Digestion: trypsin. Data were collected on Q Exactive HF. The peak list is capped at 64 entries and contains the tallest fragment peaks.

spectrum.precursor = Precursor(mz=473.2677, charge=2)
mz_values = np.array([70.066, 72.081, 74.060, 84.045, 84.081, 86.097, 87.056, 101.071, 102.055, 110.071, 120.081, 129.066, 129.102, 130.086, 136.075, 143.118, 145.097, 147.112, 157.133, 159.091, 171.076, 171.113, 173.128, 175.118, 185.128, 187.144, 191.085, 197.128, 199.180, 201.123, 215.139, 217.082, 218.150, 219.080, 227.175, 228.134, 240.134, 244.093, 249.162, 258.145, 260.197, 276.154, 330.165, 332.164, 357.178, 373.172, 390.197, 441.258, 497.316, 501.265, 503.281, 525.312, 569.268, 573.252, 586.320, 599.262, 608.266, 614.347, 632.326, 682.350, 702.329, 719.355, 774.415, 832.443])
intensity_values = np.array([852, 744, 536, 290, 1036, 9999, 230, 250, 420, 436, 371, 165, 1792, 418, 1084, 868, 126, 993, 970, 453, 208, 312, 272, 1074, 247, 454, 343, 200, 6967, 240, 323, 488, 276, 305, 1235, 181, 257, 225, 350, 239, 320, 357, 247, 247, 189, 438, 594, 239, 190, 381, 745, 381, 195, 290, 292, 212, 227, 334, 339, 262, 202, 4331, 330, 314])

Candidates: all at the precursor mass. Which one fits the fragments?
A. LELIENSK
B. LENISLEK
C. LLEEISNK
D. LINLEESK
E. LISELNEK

Candidate E.

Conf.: 0.99
Labelled peaks:
m/z 84.045: immonium E-H2O
m/z 84.081: immonium K-NH3
m/z 86.097: immonium L/I
m/z 87.056: immonium N
m/z 102.055: immonium E
m/z 129.102: y1-H2O
m/z 130.086: y1-NH3
m/z 147.112: y1
m/z 173.128: internal-IS-CO
m/z 199.180: a2
m/z 201.123: internal-IS
m/z 217.082: internal-SE
m/z 227.175: b2
m/z 228.134: internal-LN
m/z 244.093: internal-NE
m/z 258.145: y2-H2O
m/z 276.154: y2
m/z 330.165: internal-ISE
m/z 357.178: internal-ELN
m/z 373.172: y3-NH3
m/z 390.197: y3
m/z 503.281: y4
m/z 632.326: y5
m/z 702.329: y6-NH3
m/z 719.355: y6
m/z 832.443: y7